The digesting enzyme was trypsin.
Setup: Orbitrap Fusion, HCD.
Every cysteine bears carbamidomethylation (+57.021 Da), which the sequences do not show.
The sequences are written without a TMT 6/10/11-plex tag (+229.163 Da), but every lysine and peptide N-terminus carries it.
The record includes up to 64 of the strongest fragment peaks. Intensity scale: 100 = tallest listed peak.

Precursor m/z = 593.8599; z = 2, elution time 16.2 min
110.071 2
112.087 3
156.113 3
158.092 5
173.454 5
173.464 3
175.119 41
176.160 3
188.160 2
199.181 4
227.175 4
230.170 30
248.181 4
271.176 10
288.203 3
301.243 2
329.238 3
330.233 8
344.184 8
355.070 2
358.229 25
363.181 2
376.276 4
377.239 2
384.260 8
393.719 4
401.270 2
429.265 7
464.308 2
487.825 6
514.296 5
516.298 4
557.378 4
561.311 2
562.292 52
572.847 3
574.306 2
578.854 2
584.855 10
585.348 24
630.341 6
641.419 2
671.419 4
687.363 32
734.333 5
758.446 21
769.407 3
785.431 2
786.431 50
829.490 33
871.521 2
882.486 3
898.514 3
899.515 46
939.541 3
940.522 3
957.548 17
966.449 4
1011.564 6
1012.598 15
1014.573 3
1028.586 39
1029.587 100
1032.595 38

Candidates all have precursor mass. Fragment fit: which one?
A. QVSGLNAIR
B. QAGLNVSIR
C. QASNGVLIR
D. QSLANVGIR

C

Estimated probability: 0.99
Ions assigned: 175.119 y1, 288.203 y2, 557.378 y5, 671.419 y6, 758.446 y7, 829.490 y8, 358.229 b1, 429.265 b2, 516.298 b3, 630.341 b4, 687.363 b5, 786.431 b6, 899.515 b7, 1012.598 b8, 158.092 y1-NH3, 271.176 y2-NH3, 384.260 y3-NH3, 769.407 b6-NH3, 882.486 b7-NH3, 330.233 a1, 401.270 a2, 871.521 a7, 584.855 precursor-H2O²⁺, 585.348 precursor-NH3²⁺, 199.181 int LI-CO, 227.175 int LI, 112.087 R-NH3 immonium, 230.170 tag ion